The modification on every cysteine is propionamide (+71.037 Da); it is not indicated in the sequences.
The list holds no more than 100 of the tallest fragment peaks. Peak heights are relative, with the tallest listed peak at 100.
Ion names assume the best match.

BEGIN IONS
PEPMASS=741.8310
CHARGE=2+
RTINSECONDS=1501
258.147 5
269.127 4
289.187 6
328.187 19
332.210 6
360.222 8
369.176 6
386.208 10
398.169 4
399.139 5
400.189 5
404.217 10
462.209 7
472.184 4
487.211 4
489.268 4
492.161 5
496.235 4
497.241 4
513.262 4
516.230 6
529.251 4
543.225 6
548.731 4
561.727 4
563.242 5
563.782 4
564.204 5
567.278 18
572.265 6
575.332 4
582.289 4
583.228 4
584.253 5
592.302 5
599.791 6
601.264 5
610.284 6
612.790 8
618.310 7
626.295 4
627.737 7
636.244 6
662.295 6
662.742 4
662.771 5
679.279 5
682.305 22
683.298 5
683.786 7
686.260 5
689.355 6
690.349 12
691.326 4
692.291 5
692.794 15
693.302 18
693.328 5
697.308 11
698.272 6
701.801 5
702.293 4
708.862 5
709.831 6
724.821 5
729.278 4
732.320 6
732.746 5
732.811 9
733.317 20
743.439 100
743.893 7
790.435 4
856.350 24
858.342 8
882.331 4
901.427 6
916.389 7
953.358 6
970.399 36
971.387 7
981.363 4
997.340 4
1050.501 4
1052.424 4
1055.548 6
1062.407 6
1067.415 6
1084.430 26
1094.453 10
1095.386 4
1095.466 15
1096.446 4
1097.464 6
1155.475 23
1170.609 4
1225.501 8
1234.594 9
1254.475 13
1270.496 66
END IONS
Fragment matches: 1270.496 (y10), 970.399 (y7), 1084.430 (y8), 856.350 (y6), 1155.475 (y9), 682.305 (y5), 733.317 (p-NH3²⁺), 328.187 (b3), 567.278 (y4), 386.208 (y3-H2O), 404.217 (y3), 732.811 (p-H2O²⁺), 916.389 (b8), 683.786 (y11-NH3²⁺), 610.284 (b6-NH3), 1067.415 (y8-NH3), 1062.407 (b9-NH3), 953.358 (y7-NH3), 258.147 (y2-NH3), 683.298 (y11-H2O²⁺), 692.291 (y11²⁺), 513.262 (b5), 496.235 (b5-NH3)
Match: VLDANNCDYEQK, probability 99%
Elemental formula: C61H95N17O24S | Precursor mass error: +1.2 ppm | Matched intensity: 39% | Cleavages seen: 9 of 11 | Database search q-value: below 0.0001 | Protein match: Serine/threonine-protein kinase MARK1 (MARK1, Q9P0L2) | Residues: 724-735 | Precursor neutral mass: 1481.647 Da | Order taken from the database: E10-K12

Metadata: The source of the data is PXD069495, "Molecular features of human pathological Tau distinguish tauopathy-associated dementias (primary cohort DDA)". The sample was prepared from Homo sapiens. Conditions of this sample: material: cerebral cortex; clinical group: chronic traumatic encephalopathy; extract: sarkosyl-insoluble fraction. The peptides come from proteins digested with trypsin. The instrument was timsTOF Pro.